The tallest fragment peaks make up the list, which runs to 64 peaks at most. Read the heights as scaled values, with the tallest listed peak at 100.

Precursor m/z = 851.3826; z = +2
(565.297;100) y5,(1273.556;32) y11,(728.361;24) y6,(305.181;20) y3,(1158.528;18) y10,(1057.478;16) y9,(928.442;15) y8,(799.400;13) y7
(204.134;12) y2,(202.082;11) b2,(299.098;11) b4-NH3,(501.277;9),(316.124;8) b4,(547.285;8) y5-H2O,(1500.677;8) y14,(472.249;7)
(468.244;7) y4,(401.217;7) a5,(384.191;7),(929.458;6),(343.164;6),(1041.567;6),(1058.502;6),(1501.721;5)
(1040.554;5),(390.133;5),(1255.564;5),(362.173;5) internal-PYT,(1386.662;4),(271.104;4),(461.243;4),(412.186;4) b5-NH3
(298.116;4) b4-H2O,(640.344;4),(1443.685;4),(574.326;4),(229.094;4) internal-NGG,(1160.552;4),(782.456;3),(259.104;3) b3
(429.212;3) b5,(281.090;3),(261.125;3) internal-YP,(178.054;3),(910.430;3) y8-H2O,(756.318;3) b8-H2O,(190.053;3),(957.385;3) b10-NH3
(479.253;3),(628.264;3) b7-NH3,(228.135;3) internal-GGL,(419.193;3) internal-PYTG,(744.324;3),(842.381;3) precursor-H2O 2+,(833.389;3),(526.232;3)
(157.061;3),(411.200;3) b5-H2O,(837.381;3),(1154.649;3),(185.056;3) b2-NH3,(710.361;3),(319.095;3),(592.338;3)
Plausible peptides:
1. SNGGLDTEEAYPYTGK [99%]
Modifications: none
Formula: C73H108N18O29
Calculated monoisotopic mass: 1700.7530 Da
Error: -1.4 ppm
Bond coverage: 13 of 15
Observed mass: 1700.751 Da

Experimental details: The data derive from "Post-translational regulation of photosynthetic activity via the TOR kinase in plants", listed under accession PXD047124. The material is from Nicotiana benthamiana. Sample details: material: leaf; treatment: biotin labelling; extract: streptavidin enrichment of biotinylated proteins. The proteins had been digested by trypsin. Tandem mass spectra were obtained on Q Exactive by means of HCD fragmentation.